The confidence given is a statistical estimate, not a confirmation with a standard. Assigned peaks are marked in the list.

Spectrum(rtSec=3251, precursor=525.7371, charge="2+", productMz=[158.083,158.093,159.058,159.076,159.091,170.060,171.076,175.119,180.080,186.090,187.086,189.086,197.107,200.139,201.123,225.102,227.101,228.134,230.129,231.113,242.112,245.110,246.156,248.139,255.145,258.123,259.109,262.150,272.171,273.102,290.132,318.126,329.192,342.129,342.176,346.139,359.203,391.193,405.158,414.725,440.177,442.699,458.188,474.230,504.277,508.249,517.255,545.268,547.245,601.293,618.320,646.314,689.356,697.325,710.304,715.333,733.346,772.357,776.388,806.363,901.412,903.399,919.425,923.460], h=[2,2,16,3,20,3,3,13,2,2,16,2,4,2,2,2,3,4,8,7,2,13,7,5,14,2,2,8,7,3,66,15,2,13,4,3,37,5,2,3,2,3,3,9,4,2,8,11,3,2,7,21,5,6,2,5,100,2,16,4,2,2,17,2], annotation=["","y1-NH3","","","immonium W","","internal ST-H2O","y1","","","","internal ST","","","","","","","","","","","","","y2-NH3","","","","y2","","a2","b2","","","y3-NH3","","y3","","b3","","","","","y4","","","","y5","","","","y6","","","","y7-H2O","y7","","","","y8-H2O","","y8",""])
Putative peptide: MWSTADSPR
Match confidence: 99%
Mods: none | Molecular formula: C44H67N13O15S | Theoretical neutral mass: 1049.4600 Da | Precursor mass error: -0.4 ppm | Intensity explained: 62% | Bonds covered: 8 of 8 | From protein: Hydrolase, alpha/beta fold family (SPO3157, Q5LNP6) | Location: 160-168

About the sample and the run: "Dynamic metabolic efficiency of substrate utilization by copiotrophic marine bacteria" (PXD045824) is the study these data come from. The study covers Alteromonas macleodii and Ruegeria pomeroyi DSS-3. Recorded for this sample: strain: DSS-3; material: cells; medium: acetate. The digesting enzyme was trypsin. These spectra were measured on Orbitrap Fusion.